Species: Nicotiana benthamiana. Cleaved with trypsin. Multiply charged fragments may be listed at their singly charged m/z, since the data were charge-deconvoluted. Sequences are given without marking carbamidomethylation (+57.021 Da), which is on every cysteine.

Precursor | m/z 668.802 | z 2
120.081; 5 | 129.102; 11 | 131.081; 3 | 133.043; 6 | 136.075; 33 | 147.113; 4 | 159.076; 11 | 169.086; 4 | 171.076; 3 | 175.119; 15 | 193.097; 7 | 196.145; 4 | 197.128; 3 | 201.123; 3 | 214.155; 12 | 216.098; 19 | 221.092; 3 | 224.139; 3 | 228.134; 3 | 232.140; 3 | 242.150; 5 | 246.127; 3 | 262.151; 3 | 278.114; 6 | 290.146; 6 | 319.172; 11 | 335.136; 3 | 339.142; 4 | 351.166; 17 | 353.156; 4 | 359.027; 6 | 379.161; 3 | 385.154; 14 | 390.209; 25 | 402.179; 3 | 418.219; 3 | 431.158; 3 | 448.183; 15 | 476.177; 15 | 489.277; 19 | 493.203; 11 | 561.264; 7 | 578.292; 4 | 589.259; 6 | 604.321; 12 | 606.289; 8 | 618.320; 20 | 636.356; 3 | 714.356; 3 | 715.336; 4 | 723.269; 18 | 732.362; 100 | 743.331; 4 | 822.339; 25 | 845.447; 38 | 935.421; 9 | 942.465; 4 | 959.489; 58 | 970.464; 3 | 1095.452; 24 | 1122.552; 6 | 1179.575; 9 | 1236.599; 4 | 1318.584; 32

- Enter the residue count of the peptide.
  It contains 11 residues.

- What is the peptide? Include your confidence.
  - QICIVTCGDDR, high, 99%

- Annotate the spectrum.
  175.12 -> y1, 290.15 -> y2, 723.27 -> y6, 822.34 -> y7, 935.42 -> y8, 1095.45 -> y9, 242.15 -> b2, 402.18 -> b3, 224.14 -> b2-H2O, 385.15 -> b3-NH3, 214.16 -> a2, 133.04 -> immonium C(cam)

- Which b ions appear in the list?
  b2 and b3.

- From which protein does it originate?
  Topless-related protein 4-like isoform X1 (LOC104248778, A0A1U7YN42, Nicotiana sylvestris), residues 481 to 491; number of other genes with the same peptide: 2.